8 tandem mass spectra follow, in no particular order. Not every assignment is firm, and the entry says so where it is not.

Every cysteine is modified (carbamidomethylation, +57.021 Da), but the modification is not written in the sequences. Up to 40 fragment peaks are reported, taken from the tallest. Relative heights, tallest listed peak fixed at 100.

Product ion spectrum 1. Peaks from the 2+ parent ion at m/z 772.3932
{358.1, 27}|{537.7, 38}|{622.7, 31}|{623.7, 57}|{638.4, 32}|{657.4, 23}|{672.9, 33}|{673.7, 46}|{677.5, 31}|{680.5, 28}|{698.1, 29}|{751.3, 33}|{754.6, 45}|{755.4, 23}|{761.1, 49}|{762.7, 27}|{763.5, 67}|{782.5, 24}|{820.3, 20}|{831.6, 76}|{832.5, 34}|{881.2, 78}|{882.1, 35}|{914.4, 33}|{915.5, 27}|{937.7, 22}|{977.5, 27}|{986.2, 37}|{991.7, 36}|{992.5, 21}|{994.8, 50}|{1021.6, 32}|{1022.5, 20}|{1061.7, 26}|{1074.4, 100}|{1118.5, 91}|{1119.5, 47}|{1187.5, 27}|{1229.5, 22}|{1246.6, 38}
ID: SPIQGFYLAGDFTK - 99%
PTMs: none; Calculated mass: 1542.7718 Da; Backbone bonds with an ion: 7 of 13
Fragment annotation:
623.7 y11++
638.4 y6
680.5 y12++
751.3 y7
763.5 p-H2O++
914.4 y8
977.5 b9
1118.5 y10
1119.5 y10 iso1
1229.5 y11-NH3
1246.6 y11

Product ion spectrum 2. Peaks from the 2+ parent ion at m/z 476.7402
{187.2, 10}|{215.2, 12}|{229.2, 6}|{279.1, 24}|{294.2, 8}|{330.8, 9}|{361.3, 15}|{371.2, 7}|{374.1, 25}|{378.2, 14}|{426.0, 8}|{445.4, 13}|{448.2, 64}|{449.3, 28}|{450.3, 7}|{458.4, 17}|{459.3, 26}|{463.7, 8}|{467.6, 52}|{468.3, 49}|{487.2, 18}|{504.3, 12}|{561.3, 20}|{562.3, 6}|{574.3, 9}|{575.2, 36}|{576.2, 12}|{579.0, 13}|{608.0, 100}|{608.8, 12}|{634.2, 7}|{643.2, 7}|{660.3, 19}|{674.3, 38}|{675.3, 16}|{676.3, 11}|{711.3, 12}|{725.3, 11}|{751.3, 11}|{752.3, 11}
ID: YDVADLTR - 90%
PTMs: none; Calculated mass: 951.4662 Da; Backbone bonds with an ion: 3 of 7
Fragment annotation:
279.1 b2
371.2 y3-H2O
378.2 b3
467.6 p-H2O++
487.2 y4-NH3
504.3 y4
575.2 y5
576.2 y5 iso1
674.3 y6
675.3 y6 iso1

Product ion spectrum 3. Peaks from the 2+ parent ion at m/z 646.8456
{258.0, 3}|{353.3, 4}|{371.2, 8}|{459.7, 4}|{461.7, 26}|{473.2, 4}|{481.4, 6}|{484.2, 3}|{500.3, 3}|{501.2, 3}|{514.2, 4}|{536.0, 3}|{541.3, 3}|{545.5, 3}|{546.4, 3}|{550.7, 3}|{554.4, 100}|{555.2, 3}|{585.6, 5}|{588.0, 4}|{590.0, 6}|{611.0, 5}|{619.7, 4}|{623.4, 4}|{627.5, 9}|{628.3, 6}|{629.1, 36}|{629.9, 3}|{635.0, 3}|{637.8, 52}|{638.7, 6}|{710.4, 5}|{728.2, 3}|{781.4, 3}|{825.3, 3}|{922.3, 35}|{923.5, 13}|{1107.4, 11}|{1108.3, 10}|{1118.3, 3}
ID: QEIPPTPGQPTK - 99%
PTMs: none; Calculated mass: 1291.6772 Da; Backbone bonds with an ion: 5 of 11
Fragment annotation:
258.0 b2
353.3 b3-H2O
371.2 b3
461.7 y9++
473.2 y4
627.5 y6
637.8 p-H2O++
710.4 y7-H2O
825.3 y8
922.3 y9
923.5 y9 iso1

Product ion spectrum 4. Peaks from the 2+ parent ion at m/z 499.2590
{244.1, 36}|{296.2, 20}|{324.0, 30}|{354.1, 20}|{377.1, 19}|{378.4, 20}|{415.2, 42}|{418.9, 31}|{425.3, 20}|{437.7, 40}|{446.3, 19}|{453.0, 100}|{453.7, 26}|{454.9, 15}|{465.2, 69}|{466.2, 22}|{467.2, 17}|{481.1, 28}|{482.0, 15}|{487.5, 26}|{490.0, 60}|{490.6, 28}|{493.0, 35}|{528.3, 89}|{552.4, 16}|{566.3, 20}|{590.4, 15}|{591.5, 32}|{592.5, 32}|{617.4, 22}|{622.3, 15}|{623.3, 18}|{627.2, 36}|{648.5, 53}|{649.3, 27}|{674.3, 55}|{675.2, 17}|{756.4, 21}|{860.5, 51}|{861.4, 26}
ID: HWLDAVEK - 99%
PTMs: none; Calculated mass: 996.5029 Da; Backbone bonds with an ion: 4 of 7
Fragment annotation:
296.2 a2
324.0 b2
446.3 y4
490.0 p-H2O++
552.4 b4
623.3 b5
674.3 y6
675.2 y6 iso1
860.5 y7
861.4 y7 iso1

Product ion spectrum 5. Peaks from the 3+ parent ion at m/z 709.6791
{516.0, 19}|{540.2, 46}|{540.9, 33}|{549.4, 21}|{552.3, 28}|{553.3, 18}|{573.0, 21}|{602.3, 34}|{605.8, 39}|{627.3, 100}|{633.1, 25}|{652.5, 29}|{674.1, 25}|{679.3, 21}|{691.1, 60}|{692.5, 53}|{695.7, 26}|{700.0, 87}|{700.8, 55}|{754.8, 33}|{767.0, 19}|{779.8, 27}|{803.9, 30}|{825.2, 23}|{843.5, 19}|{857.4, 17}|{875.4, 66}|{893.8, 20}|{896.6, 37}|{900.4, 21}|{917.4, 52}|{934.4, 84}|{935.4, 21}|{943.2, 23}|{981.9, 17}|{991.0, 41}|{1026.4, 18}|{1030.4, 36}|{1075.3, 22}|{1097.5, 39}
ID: FGNENAYETAIDSLDNLLK - 90%
PTMs: none; Calculated mass: 2126.0168 Da; Backbone bonds with an ion: 6 of 18
Fragment annotation:
516.0 y9++
540.2 b10-H2O++
549.4 b10++
602.3 y5
605.8 b11++
633.1 b6
900.4 y8-NH3
917.4 y8
934.4 b17++
991.0 b18++ or y18++
1026.4 b9
1030.4 y9
1097.5 b10

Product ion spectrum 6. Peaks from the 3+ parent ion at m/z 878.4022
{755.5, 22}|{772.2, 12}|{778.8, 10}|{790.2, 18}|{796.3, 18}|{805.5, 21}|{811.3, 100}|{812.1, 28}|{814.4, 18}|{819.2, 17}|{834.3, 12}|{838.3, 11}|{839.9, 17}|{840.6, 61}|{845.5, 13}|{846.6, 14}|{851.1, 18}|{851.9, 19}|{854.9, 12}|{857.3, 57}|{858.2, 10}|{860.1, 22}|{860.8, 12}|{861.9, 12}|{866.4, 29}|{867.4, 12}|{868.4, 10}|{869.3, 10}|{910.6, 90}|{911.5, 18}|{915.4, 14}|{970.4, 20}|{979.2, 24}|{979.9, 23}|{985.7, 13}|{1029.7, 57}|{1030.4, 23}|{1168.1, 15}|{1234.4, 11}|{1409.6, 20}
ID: DSPYLTHPVFNM[Oxidation]YHTEHEMLR - 55%; else DSPYLTHPVFNMYHTEHEM[Oxidation]LR - 35%
Too few site-determining ions to place the modification firmly.
Fragment annotation (best match):
796.3 b7-H2O or y6-H2O
811.3 y19+++
814.4 y6 or b7
851.1 b14-H2O++
860.1 b14++
910.6 y14++ or b15++
915.4 y7
979.2 y15++
1029.7 y16++

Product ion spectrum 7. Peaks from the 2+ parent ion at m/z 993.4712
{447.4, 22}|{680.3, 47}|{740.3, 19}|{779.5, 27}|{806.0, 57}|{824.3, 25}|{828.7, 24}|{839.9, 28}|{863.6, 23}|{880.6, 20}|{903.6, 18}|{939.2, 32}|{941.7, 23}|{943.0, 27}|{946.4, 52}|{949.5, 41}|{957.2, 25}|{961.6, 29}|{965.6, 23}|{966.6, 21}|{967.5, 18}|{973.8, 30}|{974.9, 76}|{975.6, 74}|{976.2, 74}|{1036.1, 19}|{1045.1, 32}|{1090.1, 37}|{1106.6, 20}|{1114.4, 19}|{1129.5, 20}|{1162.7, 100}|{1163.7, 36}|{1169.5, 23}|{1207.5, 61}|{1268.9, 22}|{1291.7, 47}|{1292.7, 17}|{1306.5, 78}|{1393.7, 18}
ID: DYGEETEGLNVVQEYLK - 90%
PTMs: none; Calculated mass: 1984.9266 Da; Backbone bonds with an ion: 4 of 16
Fragment annotation:
680.3 y5
779.5 y6
824.3 b7
1162.7 y10
1163.7 y10 iso1
1207.5 b11
1291.7 y11
1292.7 y11 iso1
1306.5 b12

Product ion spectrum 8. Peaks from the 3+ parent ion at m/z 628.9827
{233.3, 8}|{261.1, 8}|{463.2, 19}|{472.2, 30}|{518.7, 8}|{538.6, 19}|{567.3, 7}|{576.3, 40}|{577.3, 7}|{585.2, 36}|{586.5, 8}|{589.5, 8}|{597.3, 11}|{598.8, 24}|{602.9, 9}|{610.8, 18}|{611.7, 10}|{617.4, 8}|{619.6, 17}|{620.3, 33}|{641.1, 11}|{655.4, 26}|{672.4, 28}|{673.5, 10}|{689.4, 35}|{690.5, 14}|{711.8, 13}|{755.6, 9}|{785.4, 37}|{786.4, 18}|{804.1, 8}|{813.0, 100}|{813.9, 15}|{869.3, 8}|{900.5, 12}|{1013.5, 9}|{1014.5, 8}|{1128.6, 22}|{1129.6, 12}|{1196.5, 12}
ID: FLDEHPGGDEVLLSATGK - 90%
PTMs: none; Calculated mass: 1883.9265 Da; Backbone bonds with an ion: 5 of 17
Fragment annotation:
261.1 b2
463.2 y5
576.3 y6
577.3 y6 iso1
598.8 b11++
655.4 b12++
672.4 y7-NH3
673.5 y7-NH3 iso1
689.4 y7
690.5 y7 iso1
711.8 b13++
755.6 y15++ or b14++
804.1 y16-H2O++
813.0 y16++
869.3 y17++
900.5 y9-NH3
1128.6 y12-H2O
1129.6 y12-H2O iso1
1196.5 b11

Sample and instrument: In terms of species, the sample is from Ceratopteris richardii. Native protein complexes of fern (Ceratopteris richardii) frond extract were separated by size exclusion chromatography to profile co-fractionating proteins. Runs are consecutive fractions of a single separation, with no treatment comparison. Protease used: trypsin. The mass spectrometer was Orbitrap Fusion. Low-resolution MS/MS; allow 0.5 m/z on fragment masses.